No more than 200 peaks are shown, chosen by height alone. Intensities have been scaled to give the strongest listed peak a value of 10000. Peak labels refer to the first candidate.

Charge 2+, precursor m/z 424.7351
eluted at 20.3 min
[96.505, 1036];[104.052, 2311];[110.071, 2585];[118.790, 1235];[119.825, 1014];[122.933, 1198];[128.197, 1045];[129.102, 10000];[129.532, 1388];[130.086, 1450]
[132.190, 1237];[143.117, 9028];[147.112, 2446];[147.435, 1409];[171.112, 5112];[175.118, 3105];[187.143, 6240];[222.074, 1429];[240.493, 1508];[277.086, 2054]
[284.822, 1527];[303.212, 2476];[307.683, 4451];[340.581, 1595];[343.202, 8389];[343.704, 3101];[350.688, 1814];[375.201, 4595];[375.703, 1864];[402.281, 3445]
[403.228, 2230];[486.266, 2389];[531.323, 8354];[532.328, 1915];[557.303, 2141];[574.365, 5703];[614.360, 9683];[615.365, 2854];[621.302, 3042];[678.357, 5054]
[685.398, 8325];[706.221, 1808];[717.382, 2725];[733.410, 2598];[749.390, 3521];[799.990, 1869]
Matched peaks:
y1-H2O: 129.102
y5-CH4SO: 614.360
a2: 143.117
y6-CH4SO^2: 343.202
y4: 531.323
y6-CH4SO: 685.398
b2: 171.112
y5: 678.357
y6^2: 375.201
y6: 749.390
y3: 402.281
y6-CH4SO^2+i: 343.704
y5-CH4SO+i: 615.365
y2: 303.212
y1: 147.112
Imm-M: 104.052
y4+i: 532.328
y6^2+i: 375.703
y1-NH3: 130.086
Top hit: VAM(ox)EVRK
How sure: 0.99
PTMs: oxidation on M3 | Formula: C35H65N11O11S | Error: -3.4 ppm | Share of listed intensity explained: 61% | Backbone bonds with an ion: 6 of 6 | Protein: Aspartate--tRNA ligase (aspS, A5FKJ2) | Location: 147-153 | Observed mass: 847.456 Da

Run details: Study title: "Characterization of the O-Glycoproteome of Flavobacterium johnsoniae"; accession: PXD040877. The sample was obtained from Flavobacterium johnsoniae UW101. Recorded for this sample: strain: UW101; extract: SDS-PAGE gel bands, trypsin digest. The protease here was trypsin. MS instrument: Orbitrap Fusion Lumos.